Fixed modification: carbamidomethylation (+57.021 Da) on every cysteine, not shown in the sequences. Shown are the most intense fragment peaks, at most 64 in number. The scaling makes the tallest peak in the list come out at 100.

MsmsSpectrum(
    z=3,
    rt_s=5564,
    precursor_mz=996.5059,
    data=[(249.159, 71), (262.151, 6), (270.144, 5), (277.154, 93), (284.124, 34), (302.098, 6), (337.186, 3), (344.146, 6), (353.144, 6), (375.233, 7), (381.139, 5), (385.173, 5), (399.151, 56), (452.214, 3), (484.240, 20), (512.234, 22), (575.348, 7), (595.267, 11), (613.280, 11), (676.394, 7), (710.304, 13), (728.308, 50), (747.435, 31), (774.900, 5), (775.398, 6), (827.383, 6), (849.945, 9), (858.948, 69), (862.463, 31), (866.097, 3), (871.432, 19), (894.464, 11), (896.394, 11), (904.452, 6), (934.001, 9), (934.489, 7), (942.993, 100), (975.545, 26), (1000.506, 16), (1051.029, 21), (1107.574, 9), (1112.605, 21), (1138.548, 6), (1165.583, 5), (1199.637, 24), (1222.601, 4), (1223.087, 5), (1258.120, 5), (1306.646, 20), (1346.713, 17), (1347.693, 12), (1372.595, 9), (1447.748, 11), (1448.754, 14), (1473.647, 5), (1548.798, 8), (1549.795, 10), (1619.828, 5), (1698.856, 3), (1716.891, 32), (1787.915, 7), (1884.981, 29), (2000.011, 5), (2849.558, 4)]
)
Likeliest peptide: IYVPADDLTDPAPATTFSHLDATTVLSR
Probability: 0.99
Modified residues: none; Calculated monoisotopic mass: 2986.4924 Da; Bonds covered: 23 of 27; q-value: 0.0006; Source protein: ATP synthase subunit beta (PANT1444_LOCUS20575, A0A7S0I4T9); Species: Phaeocystis antarctica; Termini: one end was not made by the enzyme
Assigned peaks:
249.159 a2
262.151 y2
270.144 internal-PAT
277.154 b2
284.124 internal-PAD
302.098 internal-ADD
337.186 internal-PAPA
344.146 internal-DDL
375.233 y3
385.173 internal-TDPA
399.151 internal-PADD
512.234 internal-PADDL
575.348 y5
613.280 internal-PADDLT
676.394 y6
747.435 y7
774.900 y14^2
775.398 y14^2 isotope
849.945 y16-H2O^2
858.948 y16^2
862.463 y8
871.432 y25^3
894.464 y17^2
904.452 y26^3
934.489 y18-NH3^2
942.993 y18^2
975.545 y9
1000.506 y19^2
1051.029 y20^2
1107.574 y21^2
1112.605 y10
1199.637 y11
1222.601 y23^2
1258.120 y24^2
1306.646 y25^2
1346.713 y12
1447.748 y13
1448.754 y13 isotope
1548.798 y14
1549.795 y14 isotope
1619.828 y15
1716.891 y16
1787.915 y17
1884.981 y18
2000.011 y19

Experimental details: Organism of origin: Phaeocystis antarctica. Peptides were produced with trypsin as the protease. Instrument = Q Exactive.